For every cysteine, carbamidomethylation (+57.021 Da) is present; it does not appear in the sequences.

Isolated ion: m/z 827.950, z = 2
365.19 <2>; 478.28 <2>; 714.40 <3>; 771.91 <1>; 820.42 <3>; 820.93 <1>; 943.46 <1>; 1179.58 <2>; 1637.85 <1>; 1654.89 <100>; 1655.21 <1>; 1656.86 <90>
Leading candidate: no peptide assigned
Precursor neutral mass: 1653.885 Da

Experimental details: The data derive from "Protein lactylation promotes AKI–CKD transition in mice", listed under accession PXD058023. The sample comes from Mus musculus. Conditions of this sample: material: kidney. Proteolysis: trypsin. The peptides were measured on timsTOF Pro. Fragment peaks have been charge-reduced to 1+ wherever their charge could be determined.